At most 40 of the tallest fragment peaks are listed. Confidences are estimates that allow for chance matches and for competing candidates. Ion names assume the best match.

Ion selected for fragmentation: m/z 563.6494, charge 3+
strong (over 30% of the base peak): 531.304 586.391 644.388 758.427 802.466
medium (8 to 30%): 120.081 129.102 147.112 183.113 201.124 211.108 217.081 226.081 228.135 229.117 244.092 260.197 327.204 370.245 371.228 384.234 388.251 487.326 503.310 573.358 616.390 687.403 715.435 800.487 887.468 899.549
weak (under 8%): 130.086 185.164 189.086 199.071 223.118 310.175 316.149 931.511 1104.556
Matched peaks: 120.081 -> F immonium, 129.102 -> y1-H2O, 130.086 -> y1-NH3, 147.112 -> y1, 189.086 -> internal-ES-CO, 199.071 -> internal-ES-H2O, 201.124 -> internal-EV-CO, 211.108 -> internal-EV-H2O, 217.081 -> internal-ES, 226.081 -> internal-NE-H2O, 228.135 -> internal-LN, 229.117 -> internal-EV, 244.092 -> internal-NE, 260.197 -> y2, 316.149 -> internal-SEV, 327.204 -> internal-VVQ, 370.245 -> y3-H2O, 371.228 -> y3-NH3, 384.234 -> b3, 388.251 -> y3, 487.326 -> y4, 503.310 -> a4, 531.304 -> b4, 586.391 -> y5, 616.390 -> a5, 644.388 -> b5, 715.435 -> y6, 758.427 -> b6, 802.466 -> y7, 887.468 -> b7, 931.511 -> y8
Interpretation: (+57.02)-RLGFLNESEVVQLK, 70%

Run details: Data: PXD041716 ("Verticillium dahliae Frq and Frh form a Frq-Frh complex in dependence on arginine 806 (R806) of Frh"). Sample species: Verticillium dahliae JR2. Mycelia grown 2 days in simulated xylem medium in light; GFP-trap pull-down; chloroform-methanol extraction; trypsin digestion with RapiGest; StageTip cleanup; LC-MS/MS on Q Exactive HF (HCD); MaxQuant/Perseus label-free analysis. Sample details: strain: JR2; material: mycelium; medium: simulated xylem medium; time: 2 days; extract: GFP pull-down eluate. Proteins were subjected to digestion with trypsin. The experiment used Q Exactive HF as its mass spectrometer. Multiply charged fragments may be listed at their singly charged m/z, since the data were charge-deconvoluted.